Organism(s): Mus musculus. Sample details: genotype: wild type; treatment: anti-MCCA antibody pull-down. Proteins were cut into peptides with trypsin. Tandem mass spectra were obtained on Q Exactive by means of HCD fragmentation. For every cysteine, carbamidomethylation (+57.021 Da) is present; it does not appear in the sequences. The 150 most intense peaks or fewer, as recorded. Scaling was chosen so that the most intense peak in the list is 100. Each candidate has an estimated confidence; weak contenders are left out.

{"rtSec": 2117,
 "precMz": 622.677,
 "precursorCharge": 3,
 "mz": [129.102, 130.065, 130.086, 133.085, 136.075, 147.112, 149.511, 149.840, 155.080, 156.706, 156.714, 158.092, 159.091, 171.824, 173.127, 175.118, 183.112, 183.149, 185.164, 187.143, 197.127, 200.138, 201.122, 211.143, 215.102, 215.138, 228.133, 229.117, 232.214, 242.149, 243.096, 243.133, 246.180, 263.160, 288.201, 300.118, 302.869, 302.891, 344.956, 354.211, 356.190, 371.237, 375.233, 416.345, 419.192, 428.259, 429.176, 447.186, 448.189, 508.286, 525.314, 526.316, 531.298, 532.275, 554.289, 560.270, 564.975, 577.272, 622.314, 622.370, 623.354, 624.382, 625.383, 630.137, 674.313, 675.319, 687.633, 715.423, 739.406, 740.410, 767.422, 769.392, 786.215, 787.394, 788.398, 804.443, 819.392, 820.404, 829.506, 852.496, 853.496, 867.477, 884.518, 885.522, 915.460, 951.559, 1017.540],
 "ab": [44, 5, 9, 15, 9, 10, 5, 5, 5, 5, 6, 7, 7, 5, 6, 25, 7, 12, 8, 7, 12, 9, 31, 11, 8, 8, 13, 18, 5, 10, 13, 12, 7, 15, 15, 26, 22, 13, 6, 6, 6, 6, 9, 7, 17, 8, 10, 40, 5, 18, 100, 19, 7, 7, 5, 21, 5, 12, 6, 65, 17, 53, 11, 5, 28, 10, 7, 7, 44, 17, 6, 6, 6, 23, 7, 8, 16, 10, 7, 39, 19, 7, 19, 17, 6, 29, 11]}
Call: (ac)-AEGFINLQVIDVPGPVR
Match confidence: 85%
Next best: something unlisted (15%)
PTMs: acetylation on the N-terminus
Theoretical neutral mass: 1865.0047 Da
Intensity explained: 59%
Residues the ladder does not order: A1-E2, P15-V16
Marked peaks: 525.31 -> y5, 624.38 -> y6, 739.41 -> y7, 447.19 -> b4, 852.50 -> y8, 201.12 -> ID-28 internal, 951.56 -> y9, 674.31 -> b6, 300.12 -> b3, 175.12 -> y1, 787.39 -> b7, 560.27 -> b5, 853.50 -> y8 M+1, 526.32 -> y5 M+1, 508.29 -> y5-17, 229.12 -> ID internal, 419.19 -> a4, 740.41 -> y7 M+1, 263.16 -> y5^2+, 243.10 -> b2, 228.13 -> IN internal, 197.13 -> VP internal, 625.38 -> y6 M+1, 675.32 -> b6 M+1, 242.15 -> LQ internal, 429.18 -> b4-18, 200.14 -> IN-28 internal, 428.26 -> y4, 215.10 -> a2, 532.28 -> a5, 788.40 -> b7 M+1, 158.09 -> y1-17, 354.21 -> y3-17, 769.39 -> b7-18, 915.46 -> b8, 356.19 -> NLQ internal, 371.24 -> y3, 448.19 -> b4 M+1, 155.08 -> PG internal